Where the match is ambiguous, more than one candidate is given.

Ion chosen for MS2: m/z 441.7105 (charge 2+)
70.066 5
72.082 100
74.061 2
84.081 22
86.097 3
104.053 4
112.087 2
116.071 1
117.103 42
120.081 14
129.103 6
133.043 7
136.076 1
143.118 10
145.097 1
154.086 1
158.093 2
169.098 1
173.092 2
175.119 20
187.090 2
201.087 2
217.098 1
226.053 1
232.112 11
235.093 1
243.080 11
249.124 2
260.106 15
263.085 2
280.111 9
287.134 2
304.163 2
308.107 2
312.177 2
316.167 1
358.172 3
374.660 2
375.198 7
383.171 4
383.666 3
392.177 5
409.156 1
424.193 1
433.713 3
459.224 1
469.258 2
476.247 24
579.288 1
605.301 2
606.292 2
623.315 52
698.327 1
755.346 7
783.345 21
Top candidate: VC[Carbamidomethyl]FTAER
Probability correct: 99%
Mods: carbamidomethylation on C2; Precursor error: -0.1 ppm; Matched intensity: 70%; Cleavages seen: 6 of 6; Source protein: Lipoprotein (MXAN_2792, Q1D8L4); Taxon: Myxococcus xanthus; Order not shown by the fragments: none
Ions assigned: y1 = 175.119 | y2 = 304.163 | y3 = 375.198 | y4 = 476.247 | y5 = 623.315 | y6 = 783.345 | y6²⁺ = 392.177 | b2 = 260.106 | y1-NH3 = 158.093 | y2-NH3 = 287.134 | y3-NH3 = 358.172 | y4-NH3 = 459.224 | y5-H2O = 605.301 | y5-NH3 = 606.292 | y6-H2O²⁺ = 383.171 | y6-NH3²⁺ = 383.666 | a2 = 232.112 | int(TA-CO) = 145.097 | int(TA) = 173.092 | int(AE) = 201.087 | int(FT) = 249.124 | int(C[Carbamidomethyl]F-CO) = 280.111 | int(C[Carbamidomethyl]F) = 308.107 | int(C[Carbamidomethyl]FT) = 409.156 | imm. V = 72.082 | imm. T = 74.061 | imm. R-NH3 = 112.087 | imm. F = 120.081 | imm. C(cam) = 133.043

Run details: Sample from Myxococcus xanthus DK 1622. Recorded for this sample: strain: DK1622 derivative. Digested with trypsin. For these measurements the instrument was Q Exactive.